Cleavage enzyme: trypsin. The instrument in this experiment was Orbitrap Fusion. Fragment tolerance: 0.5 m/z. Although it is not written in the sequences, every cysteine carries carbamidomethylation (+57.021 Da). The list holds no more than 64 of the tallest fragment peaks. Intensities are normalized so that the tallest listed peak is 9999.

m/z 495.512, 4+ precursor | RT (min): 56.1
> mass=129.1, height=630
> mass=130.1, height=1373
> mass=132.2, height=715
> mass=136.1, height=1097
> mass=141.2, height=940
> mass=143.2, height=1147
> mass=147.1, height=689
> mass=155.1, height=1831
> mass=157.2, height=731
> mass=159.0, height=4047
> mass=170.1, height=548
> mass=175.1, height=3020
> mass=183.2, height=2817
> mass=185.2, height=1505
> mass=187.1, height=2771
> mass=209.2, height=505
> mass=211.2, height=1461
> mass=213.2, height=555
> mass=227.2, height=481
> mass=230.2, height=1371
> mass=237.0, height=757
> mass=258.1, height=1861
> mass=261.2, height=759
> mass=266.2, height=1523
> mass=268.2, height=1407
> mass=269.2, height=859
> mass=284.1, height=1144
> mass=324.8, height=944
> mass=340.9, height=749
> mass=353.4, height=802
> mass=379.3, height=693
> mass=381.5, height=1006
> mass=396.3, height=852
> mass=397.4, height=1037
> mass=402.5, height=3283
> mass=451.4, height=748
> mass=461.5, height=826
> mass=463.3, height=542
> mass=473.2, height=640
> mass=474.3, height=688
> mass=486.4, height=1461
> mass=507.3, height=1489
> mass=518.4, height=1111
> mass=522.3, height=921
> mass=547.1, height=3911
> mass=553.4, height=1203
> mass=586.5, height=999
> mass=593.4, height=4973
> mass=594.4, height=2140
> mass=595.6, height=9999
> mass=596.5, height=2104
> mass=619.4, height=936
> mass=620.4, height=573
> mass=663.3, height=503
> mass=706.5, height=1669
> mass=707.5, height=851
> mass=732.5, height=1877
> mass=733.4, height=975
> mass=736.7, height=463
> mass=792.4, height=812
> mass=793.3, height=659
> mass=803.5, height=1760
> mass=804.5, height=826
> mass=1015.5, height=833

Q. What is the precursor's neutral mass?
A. A neutral mass of 1978.019 Da follows from (m/z − 1.00728) × 4.

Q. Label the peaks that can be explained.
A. y1 175.1 | y5++ 340.9 | y8++ 518.4 | y9++ 547.1 | y10++ 595.6 | y10+++ 397.4 | b2 143.2 | b4 379.3 | b5 507.3 | y1-H2O 157.2 | y5-NH3 663.3 | Imm-Y 136.1 | Imm-W 159.0

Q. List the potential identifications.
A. AAVHQPWPGLIEAYRDR (confident, 99%)